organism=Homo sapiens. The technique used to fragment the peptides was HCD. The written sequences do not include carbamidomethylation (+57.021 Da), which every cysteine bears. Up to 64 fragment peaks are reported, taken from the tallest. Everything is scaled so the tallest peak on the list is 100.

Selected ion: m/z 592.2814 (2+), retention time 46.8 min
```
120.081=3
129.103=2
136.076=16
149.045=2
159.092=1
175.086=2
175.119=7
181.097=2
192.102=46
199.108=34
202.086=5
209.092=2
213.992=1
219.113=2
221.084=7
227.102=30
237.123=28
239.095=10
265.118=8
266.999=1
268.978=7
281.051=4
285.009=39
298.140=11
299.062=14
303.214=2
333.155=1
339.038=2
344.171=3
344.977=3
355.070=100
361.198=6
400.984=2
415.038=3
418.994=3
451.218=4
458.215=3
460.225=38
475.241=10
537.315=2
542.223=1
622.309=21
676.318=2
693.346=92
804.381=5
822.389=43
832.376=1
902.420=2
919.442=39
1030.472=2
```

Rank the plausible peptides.
YTPEAFNWR - 99%

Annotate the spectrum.
175.119	y1
361.198	y2
475.241	y3
622.309	y4
693.346	y5
822.389	y6
919.442	y7
460.225	y7^2+
265.118	b2
344.171	y2-NH3
458.215	y3-NH3
676.318	y5-NH3
804.381	y6-H2O
902.420	y7-NH3
451.218	y7-H2O^2+
237.123	a2
181.097	internal-TP-H2O
199.108	internal-TP
209.092	internal-PE-H2O
219.113	internal-AF
227.102	internal-PE
298.140	internal-PEA
333.155	internal-AFN
120.081	imm(F)
136.076	imm(Y)
159.092	imm(W)